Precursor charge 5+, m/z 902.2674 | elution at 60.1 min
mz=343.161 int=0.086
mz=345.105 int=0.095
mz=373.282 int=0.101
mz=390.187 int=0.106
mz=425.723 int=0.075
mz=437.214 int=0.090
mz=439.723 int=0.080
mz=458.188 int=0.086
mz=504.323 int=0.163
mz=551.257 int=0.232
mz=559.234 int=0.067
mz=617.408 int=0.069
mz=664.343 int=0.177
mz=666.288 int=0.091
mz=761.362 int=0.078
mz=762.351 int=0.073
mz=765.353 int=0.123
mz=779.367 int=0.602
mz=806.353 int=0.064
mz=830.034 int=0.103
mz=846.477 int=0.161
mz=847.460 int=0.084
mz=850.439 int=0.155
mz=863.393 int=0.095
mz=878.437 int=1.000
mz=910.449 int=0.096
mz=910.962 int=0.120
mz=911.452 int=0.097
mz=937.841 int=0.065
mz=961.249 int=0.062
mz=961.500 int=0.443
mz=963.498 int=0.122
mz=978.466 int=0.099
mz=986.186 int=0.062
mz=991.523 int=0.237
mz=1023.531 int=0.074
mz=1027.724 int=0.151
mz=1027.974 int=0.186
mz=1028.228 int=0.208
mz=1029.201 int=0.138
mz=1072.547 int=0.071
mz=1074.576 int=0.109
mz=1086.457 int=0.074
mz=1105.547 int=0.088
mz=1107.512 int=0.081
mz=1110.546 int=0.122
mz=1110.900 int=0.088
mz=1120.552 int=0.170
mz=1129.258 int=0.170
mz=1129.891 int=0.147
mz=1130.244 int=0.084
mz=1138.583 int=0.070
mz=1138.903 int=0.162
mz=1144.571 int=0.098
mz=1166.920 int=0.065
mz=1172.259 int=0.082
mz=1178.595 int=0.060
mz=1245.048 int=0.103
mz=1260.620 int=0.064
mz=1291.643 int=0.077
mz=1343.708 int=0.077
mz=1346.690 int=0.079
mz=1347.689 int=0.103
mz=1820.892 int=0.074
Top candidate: no peptide assigned
Precursor neutral mass: 4506.301 Da

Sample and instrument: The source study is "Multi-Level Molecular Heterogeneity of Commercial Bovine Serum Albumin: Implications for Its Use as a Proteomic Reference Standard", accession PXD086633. Organism of origin: Bos taurus. Experimental condition: material: commercial serum albumin preparation; commercial source: Merck-Sigma; extract: reduced, carbamidomethylated, trypsin digest. Digestion protease: trypsin. Spectra were recorded on Q Exactive using HCD fragmentation.